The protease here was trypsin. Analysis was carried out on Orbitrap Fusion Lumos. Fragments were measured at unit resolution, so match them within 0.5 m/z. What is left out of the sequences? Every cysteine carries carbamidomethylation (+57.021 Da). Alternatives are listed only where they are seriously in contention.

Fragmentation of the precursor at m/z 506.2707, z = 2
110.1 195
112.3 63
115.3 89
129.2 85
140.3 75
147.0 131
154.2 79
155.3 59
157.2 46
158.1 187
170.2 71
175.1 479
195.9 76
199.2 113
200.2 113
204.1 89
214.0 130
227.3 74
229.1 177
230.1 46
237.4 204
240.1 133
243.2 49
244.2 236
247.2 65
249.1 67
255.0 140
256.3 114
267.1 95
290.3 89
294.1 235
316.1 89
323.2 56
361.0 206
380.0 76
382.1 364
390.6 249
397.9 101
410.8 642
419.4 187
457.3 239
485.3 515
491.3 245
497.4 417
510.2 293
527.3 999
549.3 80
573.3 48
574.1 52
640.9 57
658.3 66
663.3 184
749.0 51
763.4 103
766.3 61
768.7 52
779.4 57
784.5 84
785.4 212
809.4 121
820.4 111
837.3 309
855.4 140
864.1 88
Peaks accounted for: 147.0 = a2; 158.1 = y1-NH3 or b2-NH3; 175.1 = y1 or b2; 204.1 = a3; 214.0 = b3-H2O; 229.1 = y2-NH3; 316.1 = y3-NH3; 390.6 = y7²⁺; 419.4 = y8²⁺ or b9²⁺; 485.3 = b5; 497.4 = prec-H2O²⁺; 510.2 = y5-NH3; 527.3 = y5; 763.4 = y7-NH3; 766.3 = b8; 820.4 = b9-NH3 or y8-NH3; 837.3 = y8 or b9
Top candidate: SSGPRPPSAR
How sure: near certain, 98%
Mods: none | Formula: C41H70N16O14 | Explained intensity: 44%